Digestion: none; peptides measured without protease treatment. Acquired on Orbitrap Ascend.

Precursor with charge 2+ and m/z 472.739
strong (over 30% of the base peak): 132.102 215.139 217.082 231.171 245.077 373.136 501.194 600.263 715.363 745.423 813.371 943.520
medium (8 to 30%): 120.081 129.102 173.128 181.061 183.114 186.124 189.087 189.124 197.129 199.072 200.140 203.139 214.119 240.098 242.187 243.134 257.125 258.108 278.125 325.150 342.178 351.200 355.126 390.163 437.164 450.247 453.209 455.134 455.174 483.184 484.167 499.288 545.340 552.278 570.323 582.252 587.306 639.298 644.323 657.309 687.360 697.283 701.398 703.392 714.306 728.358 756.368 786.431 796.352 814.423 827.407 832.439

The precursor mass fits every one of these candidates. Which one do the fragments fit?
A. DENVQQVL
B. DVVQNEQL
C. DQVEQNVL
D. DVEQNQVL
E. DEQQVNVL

Candidate E, DEQQVNVL.

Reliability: 0.99
Assigned peaks:
m/z 132.102: y1
m/z 231.171: y2
m/z 245.077: b2
m/z 373.136: b3
m/z 501.194: b4
m/z 600.263: b5
m/z 714.306: b6
m/z 813.371: b7
m/z 355.126: b3-H2O
m/z 483.184: b4-H2O
m/z 484.167: b4-NH3
m/z 582.252: b5-H2O
m/z 697.283: b6-NH3
m/z 796.352: b7-NH3
m/z 217.082: a2
m/z 342.178: internal QVN